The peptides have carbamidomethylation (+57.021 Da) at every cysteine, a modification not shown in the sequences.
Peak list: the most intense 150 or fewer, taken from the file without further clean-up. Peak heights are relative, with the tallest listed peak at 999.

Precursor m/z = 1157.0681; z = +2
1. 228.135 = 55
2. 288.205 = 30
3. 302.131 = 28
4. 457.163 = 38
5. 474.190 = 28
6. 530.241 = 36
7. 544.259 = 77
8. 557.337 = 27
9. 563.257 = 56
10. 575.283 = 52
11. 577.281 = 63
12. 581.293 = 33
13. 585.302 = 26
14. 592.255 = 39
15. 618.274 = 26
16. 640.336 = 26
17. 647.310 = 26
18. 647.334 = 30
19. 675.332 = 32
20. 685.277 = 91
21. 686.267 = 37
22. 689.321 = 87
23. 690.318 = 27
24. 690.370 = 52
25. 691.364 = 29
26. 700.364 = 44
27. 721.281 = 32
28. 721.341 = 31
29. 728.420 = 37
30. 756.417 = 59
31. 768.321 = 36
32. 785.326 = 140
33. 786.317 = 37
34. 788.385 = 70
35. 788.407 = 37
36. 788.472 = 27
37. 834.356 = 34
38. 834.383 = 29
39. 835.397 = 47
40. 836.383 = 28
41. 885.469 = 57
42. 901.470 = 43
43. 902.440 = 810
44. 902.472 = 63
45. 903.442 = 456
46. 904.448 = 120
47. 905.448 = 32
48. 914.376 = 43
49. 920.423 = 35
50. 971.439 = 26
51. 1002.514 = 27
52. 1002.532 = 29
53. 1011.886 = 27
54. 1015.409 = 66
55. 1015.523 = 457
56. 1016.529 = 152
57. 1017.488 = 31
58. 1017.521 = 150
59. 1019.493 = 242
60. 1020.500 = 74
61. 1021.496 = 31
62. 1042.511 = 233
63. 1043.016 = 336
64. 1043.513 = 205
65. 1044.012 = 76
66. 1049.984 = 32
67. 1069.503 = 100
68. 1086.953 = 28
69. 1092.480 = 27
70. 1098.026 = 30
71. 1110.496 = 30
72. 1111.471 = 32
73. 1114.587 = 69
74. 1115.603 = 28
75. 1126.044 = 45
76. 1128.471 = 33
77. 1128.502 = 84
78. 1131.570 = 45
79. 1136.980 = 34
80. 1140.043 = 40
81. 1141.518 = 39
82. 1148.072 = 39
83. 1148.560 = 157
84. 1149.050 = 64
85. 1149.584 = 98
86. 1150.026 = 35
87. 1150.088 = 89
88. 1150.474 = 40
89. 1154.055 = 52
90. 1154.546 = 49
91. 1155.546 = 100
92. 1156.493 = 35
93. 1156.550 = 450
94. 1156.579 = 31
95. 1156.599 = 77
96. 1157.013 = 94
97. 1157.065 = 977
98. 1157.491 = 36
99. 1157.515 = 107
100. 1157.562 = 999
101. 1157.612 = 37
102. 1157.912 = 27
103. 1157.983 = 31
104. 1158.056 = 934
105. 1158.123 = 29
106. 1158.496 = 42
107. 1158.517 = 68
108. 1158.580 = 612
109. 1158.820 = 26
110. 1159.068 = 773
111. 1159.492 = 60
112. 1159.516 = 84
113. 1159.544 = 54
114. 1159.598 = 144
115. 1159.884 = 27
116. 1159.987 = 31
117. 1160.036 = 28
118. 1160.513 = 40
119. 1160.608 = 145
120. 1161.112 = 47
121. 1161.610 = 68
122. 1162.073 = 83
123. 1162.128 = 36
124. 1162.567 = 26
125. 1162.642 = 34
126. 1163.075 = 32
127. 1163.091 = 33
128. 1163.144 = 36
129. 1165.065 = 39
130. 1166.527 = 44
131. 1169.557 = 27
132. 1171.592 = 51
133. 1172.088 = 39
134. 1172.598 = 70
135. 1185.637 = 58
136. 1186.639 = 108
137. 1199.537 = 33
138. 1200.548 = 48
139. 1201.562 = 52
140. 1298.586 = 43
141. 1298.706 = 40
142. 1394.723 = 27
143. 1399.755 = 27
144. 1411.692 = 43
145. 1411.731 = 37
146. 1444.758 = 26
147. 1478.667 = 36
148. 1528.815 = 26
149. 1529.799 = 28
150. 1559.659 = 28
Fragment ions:
| m/z | ion |
|---|---|
| 577.281 | y4 |
| 690.370 | y5 |
| 902.440 | y7 |
| 1015.523 | y8 |
| 1114.587 | y9 |
| 1185.637 | y10 |
| 1298.706 | y11 |
| 1399.755 | y12 |
| 1528.815 | y13 |
| 686.267 | b6 |
| 785.326 | b7 |
| 914.376 | b8 |
| 1015.409 | b9 |
| 1128.502 | b10 |
| 1199.537 | b11 |
| 1298.586 | b12 |
| 1411.692 | b13 |
| 691.364 | y12-H2O 2+ |
| 1110.496 | b10-H2O |
| 1111.471 | b10-NH3 |
| 1148.072 | precursor-H2O 2+ |
| 1148.560 | precursor-NH3 2+ |
| 1157.065 | precursor 2+ |
| 903.442 | y7 isotope |
| 904.448 | y7 2nd isotope |
| 905.448 | y7 3rd isotope |
| 1016.529 | y8 isotope |
| 1157.562 | precursor 2+ isotope |
| 1200.548 | b11 isotope |
| 1201.562 | b11 2nd isotope |
Suggested sequence: SQPEEDVETLAVIPDLCLER
ID confidence: 99%
Other possibilities: none
Formula: C98H161N25O37S
Calculated mass: 2312.1206 Da
Explained intensity: 36%
Protein: AMP-dependent synthetase/ligase domain-containing protein (EDS130_LOCUS32847, A0A815GU05)
Position in protein: 131-150
Precursor neutral mass: 2312.122 Da
Stretches of unproven order: S1-D6, P14-D15, C17-R20

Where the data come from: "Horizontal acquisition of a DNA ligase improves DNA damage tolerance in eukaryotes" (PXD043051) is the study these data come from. In terms of species, the sample is from Adineta vaga. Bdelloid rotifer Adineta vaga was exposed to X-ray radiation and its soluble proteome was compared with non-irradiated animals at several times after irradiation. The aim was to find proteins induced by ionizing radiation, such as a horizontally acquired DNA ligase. Sample details: material: whole animal soluble protein extract. Cleaved with trypsin. Instrument used: timsTOF Pro.